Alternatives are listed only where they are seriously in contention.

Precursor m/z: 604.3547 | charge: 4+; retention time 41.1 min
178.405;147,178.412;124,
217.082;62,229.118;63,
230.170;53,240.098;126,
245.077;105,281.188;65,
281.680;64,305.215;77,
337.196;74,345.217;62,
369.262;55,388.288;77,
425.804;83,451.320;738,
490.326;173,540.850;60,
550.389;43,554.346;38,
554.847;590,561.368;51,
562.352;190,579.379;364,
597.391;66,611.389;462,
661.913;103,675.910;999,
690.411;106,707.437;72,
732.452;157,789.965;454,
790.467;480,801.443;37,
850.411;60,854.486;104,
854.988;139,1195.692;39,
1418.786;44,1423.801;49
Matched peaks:
DE-CO internal	217.082
LD internal	229.118
DE internal	245.077
y2-NH3++	281.680
tag ion	305.215
b1++	369.262
b2++	425.804
y1	451.320
b3++	490.326
b4++	554.847
y2-H2O	561.368
y2-NH3	562.352
y2	579.379
b5++	611.389
b6++	675.910
y3-NH3	690.411
y3	707.437
b7++	732.452
b8++	789.965
b8++ M+1	790.467
b9++	854.486
b9++ M+1	854.988
Ranking:
- [TMTpro]-K[TMTpro]LEELELDEQQK[TMTpro] (confidence 0.99)
Modified residues: a TMTpro tag on the N-terminus, a TMTpro tag on K1 and a TMTpro tag on K12
Molecular formula: C88[13C]21H183N19[15N]6O34
Precursor mass error: +0.5 ppm
Intensity explained: 82%
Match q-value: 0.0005
Organism: Homo sapiens
Observed mass: 2413.390 Da

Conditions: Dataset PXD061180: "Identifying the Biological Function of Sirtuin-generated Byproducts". The sample material stems from Homo sapiens. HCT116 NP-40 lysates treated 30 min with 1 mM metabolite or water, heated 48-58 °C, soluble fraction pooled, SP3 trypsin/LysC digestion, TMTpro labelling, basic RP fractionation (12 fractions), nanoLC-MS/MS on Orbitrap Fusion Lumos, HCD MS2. Experimental condition: strain: HCT116; material: cell lysate; extract: soluble fraction after 48-58 °C heat gradient; multiplexed treatments: water control, O-acetyl-ADP-ribose, ADP-ribose, nicotinamide, NAD, AMP (1 mM each). Protein digestion was performed with trypsin. Spectra were acquired by HCD fragmentation; the instrument was Orbitrap Fusion Lumos.